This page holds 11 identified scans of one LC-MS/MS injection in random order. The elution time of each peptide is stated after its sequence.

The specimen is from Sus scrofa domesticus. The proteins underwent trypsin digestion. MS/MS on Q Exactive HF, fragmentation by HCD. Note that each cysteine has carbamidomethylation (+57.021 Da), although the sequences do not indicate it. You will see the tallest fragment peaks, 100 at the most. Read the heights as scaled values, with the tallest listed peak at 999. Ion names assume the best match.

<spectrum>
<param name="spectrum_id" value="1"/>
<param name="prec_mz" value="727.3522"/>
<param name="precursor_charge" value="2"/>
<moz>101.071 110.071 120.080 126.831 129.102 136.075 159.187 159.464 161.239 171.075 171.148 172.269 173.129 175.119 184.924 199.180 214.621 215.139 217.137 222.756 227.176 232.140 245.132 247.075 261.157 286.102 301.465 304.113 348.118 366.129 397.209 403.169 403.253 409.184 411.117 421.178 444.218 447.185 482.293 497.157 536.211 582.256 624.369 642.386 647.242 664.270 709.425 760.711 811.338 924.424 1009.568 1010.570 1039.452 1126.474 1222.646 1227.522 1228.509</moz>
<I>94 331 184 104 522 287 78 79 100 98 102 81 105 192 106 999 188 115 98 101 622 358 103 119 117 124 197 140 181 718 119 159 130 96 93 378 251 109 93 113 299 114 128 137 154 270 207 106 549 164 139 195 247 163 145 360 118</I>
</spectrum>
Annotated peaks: a2+ (199.180); b2+ (227.176); y6+ (811.338); y1-H2O+ (129.102); y3+ (421.178); y10+ (1227.522); y4+ (536.211); y5+ (664.270); y8+ (1039.452); imm F (120.080); y7+ (924.424); y9+ (1126.474); y5-NH3+ (647.242); internal-TSD (304.113); internal-TSD-H2O (286.102); y2+ (261.157); imm Q (101.071)
Best hit: ILTSDIFQDCNK (99%)
Eluted at 93.0 min

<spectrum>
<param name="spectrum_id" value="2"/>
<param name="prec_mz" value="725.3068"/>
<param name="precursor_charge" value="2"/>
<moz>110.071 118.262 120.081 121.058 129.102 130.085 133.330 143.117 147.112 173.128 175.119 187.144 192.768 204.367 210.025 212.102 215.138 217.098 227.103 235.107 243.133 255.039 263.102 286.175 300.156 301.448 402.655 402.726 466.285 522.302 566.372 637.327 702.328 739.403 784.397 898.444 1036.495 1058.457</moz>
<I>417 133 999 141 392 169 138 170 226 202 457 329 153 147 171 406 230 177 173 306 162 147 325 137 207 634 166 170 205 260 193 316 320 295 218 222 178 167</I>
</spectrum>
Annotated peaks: imm F (120.081); y1+ (175.119); b2+ (263.102); y5+ (637.327); a2+ (235.107); y4+ (522.302); y7+ (898.444); y6+ (784.397)
Best hit: FDECNFDFISR (99%)
Eluted at 112.8 min

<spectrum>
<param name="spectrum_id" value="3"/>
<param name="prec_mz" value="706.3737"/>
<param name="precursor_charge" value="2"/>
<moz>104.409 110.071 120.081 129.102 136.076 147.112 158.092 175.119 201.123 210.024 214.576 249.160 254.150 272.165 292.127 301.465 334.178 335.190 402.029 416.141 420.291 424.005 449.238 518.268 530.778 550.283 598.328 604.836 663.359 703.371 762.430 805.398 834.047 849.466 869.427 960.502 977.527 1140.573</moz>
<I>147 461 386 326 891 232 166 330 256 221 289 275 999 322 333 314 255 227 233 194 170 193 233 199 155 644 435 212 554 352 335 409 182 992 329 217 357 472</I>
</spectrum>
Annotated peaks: b3-H2O+ (254.150); y8+ (849.466); imm Y (136.076); y5+ (550.283); y6+ (663.359); y10+ (1140.573); y9+ (977.527); y7+ (762.430); internal-YQ (292.127); y1-H2O+ (129.102); b3+ (272.165); internal-SI (201.123); y4+ (449.238); y1+ (147.112); y3+ (335.190); y9-NH3+ (960.502)
Best hit: ASIYQSVITNTSK (99%)
Eluted at 80.2 min

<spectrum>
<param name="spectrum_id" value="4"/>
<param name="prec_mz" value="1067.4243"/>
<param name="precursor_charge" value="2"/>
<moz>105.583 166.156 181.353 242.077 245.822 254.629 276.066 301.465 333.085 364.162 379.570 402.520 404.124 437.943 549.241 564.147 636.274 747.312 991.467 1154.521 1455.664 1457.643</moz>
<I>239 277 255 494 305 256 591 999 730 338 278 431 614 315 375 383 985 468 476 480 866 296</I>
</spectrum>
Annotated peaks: y6+ (636.274); y13+ (1455.664); b3+ (333.085); b4+ (404.124); b2+ (276.066); y10+ (1154.521); y9+ (991.467); y7-NH3+ (747.312); b5+ (564.147); y5+ (549.241); y3+ (364.162)
Best hit: DCGACDPGFYNLQSGQGCK (99%)
Eluted at 86.7 min

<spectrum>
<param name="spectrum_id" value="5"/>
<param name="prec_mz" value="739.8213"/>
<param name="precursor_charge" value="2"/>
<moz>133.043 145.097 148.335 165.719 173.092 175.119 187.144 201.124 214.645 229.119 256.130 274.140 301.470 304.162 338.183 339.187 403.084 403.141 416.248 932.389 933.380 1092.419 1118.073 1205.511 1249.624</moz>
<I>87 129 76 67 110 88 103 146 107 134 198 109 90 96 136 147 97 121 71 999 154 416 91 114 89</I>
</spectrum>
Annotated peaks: y7+ (932.389); y8+ (1092.419); b3-H2O+ (256.130); a2+ (145.097); internal-QNC (403.141); y9+ (1205.511); b2+ (173.092); b3+ (274.140); y2+ (304.162); y1+ (175.119); imm C(cam) (133.043)
Best hit: TATLCPQNCEER (99%)
Eluted at 45.4 min

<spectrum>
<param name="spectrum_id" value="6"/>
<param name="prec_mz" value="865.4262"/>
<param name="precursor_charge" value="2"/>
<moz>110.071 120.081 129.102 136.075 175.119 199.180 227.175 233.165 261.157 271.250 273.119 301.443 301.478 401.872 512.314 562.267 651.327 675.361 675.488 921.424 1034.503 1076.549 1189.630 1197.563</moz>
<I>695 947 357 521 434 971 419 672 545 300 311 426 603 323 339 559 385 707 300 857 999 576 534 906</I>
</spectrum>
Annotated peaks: y9+ (1034.503); imm F (120.081); y10+ (1197.563); y8+ (921.424); y6+ (675.361); a2+ (233.165); y5+ (562.267); b2+ (261.157); imm Y (136.075); y1+ (175.119); internal-SNA (273.119)
Best hit: LFSNAYLMDLGGCIR (99%)
Eluted at 137.3 min

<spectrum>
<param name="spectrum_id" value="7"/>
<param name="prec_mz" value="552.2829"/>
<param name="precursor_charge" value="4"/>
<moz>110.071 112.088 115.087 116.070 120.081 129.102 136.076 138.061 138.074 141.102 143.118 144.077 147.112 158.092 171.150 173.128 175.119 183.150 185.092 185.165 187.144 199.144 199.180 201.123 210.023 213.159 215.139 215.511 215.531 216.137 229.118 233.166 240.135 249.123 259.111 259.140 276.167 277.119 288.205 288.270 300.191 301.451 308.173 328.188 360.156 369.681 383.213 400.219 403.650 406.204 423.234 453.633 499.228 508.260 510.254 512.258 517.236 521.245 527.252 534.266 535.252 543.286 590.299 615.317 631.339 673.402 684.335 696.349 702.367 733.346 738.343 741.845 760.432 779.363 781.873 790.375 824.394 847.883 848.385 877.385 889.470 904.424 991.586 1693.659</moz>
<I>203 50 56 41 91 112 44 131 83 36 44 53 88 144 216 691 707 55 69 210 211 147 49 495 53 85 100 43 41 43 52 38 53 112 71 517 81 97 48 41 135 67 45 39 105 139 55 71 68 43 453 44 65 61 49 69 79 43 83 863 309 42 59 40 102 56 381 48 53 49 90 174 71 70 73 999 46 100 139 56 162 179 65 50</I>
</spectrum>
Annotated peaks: y14++ (790.375); y9++ (534.266); y1+ (175.119); a2+ (173.128); b2+ (201.123); y12++ (684.335); internal-VV-CO (171.150); internal-IV-CO (185.165); imm H (110.071); y16++ (904.424); y13++ (741.845); internal-VV (199.144); y1-NH3+ (158.092); y15++ iso1 (848.385); y6++ (369.681); b3+ (300.191); y15++ (847.883); y6+ (738.343); internal-IV (213.159); y14+++ (527.252); y14-NH3++ (781.873); internal-SP (185.092); y4+ (512.258); y3+ (383.213); internal-ID (229.118); imm R-NH3 (112.088); y13-NH3++ (733.346); internal-VID (328.188)
Best hit: SIVVIDPDSGRELSPEEAHR (99%)
Eluted at 78.8 min

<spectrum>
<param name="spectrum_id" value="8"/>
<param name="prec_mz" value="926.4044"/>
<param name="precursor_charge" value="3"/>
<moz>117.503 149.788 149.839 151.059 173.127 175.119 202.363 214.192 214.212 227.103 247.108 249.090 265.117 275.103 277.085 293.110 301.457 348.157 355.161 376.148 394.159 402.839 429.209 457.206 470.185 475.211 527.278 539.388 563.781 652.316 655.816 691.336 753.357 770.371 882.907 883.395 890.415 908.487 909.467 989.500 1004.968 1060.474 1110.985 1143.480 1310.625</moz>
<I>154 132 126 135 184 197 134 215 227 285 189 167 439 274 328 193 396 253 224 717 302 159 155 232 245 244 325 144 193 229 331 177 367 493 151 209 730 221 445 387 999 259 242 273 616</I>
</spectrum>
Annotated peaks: y17++ (1004.968); y6+ (890.415); b3-H2O+ (376.148); y10+ (1310.625); y13++ (770.371); a2+ (265.117); y7+ (989.500); y5+ (753.357); y10++ (655.816); internal-M[Oxidation]E (277.085); b3+ (394.159); internal-EP (227.103); b2-H2O+ (275.103); y18-H2O++ (1060.474); internal-TVM[Oxidation] (348.157); internal-PEQD (470.185); b4-H2O+ (475.211); y4+ (652.316); internal-PEQ (355.161); y15-NH3++ (883.395); y1+ (175.119); b2+ (293.110); y8++ (563.781); internal-VM[Oxidation] (247.108); y11++ (691.336); internal-M[Oxidation]E-CO (249.090); y15-H2O++ (882.907)
Best hit: EYTVM[Oxidation]EPEQDGTAPSHVHTYQWR (90%)
Eluted at 72.5 min

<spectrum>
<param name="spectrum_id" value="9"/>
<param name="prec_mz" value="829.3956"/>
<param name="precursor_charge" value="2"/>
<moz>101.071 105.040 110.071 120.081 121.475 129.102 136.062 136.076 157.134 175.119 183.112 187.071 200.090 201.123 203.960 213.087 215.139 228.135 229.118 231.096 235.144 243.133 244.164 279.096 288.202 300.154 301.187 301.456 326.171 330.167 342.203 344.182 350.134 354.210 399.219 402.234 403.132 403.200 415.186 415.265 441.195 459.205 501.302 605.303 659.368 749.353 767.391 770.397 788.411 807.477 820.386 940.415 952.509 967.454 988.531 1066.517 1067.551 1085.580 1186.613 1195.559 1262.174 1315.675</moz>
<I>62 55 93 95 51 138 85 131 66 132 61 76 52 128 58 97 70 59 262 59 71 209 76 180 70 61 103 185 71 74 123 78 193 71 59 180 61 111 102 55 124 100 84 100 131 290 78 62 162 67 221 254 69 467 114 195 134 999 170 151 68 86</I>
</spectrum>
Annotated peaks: y10+ (967.454); y8+ (749.353); y9+ (820.386); y11+ (1066.517); b3+ (350.134); b2+ (279.096); y12+ (1195.559); y1+ (175.119); imm Y (136.076); internal-LEV (342.203); y6+ (605.303); imm F (120.081); imm Q (101.071); internal-DAL (300.154)
Best hit: YDALEVFAGSGTSGQR (99%)
Eluted at 103.9 min

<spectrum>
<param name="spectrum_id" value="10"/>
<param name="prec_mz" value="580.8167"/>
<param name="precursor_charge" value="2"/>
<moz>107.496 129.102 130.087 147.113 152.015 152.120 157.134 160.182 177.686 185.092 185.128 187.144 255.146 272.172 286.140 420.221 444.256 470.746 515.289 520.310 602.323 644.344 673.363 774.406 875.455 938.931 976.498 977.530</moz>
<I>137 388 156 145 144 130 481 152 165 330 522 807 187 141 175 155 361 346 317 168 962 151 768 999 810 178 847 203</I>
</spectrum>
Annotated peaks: y8+ (774.406); y6+ (602.323); y10+ (976.498); y9+ (875.455); y7+ (673.363); b2+ (185.128); a2+ (157.134); y4+ (444.256); y5+ (515.289); y2-NH3+ (255.146); y2+ (272.172)
Best hit: IATTTASAATPR (99%)
Eluted at 31.4 min

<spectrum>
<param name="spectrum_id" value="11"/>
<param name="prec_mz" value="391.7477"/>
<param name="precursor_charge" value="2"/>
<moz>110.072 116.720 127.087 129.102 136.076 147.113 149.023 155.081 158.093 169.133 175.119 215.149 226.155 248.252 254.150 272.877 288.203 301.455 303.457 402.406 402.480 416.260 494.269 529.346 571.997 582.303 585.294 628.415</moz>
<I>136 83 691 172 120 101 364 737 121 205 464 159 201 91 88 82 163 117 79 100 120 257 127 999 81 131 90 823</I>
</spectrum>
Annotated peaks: y4+ (529.346); y5+ (628.415); b2+ (155.081); a2+ (127.087); y1+ (175.119); y3+ (416.260); a3+ (226.155); y2+ (288.203); y1-NH3+ (158.093); b3+ (254.150)
Best hit: GPVLQLR (99%)
Eluted at 64.7 min